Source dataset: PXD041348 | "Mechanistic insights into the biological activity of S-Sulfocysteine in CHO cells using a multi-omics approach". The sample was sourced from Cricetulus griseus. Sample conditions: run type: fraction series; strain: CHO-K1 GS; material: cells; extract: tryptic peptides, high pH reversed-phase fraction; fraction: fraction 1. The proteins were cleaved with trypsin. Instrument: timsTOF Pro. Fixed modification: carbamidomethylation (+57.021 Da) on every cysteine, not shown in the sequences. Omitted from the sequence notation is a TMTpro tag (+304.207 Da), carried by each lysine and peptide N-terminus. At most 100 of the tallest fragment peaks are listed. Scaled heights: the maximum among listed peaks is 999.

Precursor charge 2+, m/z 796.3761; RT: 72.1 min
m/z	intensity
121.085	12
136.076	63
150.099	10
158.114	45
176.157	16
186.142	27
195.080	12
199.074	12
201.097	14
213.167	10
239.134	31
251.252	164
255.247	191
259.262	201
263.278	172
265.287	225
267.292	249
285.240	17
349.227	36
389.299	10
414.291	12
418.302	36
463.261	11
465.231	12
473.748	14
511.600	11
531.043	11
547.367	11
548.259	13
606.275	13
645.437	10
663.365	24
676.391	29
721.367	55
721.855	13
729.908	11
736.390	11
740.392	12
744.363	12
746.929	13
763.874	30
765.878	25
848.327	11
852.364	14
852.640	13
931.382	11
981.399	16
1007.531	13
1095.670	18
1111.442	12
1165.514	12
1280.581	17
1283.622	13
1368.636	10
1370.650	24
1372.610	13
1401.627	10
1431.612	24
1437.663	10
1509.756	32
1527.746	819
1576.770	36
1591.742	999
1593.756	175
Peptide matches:
1) IEEACEM[Oxidation]YAR (confidence 60%)
Precursor neutral mass: 1590.738 Da
Peak assignments: {"418.302": "b1", "676.391": "b3", "852.364": "y7-CH4SO", "1165.514": "b7-H2O", "1591.742": "precursor", "136.076": "Y immonium"}